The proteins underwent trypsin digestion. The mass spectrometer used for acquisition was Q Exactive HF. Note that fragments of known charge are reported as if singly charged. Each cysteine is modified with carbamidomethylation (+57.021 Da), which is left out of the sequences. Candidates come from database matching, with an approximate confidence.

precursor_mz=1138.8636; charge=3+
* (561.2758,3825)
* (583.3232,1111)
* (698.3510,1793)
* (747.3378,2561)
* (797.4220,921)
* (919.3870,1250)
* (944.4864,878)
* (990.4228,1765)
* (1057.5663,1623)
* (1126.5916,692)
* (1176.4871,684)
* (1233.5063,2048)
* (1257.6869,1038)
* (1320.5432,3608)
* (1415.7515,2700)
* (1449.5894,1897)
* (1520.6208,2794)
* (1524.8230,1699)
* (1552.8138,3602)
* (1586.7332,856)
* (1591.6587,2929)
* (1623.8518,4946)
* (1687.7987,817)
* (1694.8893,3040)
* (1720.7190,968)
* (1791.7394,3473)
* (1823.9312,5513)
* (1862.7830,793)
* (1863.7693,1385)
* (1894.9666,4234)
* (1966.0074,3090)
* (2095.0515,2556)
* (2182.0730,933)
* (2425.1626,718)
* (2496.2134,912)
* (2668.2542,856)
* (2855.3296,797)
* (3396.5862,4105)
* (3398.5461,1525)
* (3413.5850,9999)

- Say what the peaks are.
  561.2758 = y7, 747.3378 = y9, 919.3870 = y11, 990.4228 = y12, 1176.4871 = y14, 1233.5063 = y15, 1320.5432 = y16, 1449.5894 = y17, 1520.6208 = y18, 1591.6587 = y19, 1720.7190 = y20, 1791.7394 = y21, 1862.7830 = y22, 583.3232 = b5, 698.3510 = b6, 797.4220 = b7, 944.4864 = b8, 1057.5663 = b9, 1257.6869 = b11, 1415.7515 = b13, 1552.8138 = b14, 1623.8518 = b15, 1694.8893 = b16, 1823.9312 = b17, 1894.9666 = b18, 1966.0074 = b19, 2095.0515 = b20, 2182.0730 = b21, 2425.1626 = b24, 2496.2134 = b25, 2668.2542 = b27, 1126.5916 = b10-H2O, 1524.8230 = a14

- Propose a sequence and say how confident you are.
    RPTLDDVFISLTGHAAEAAESGGEAGDADGGAGSGR: 99%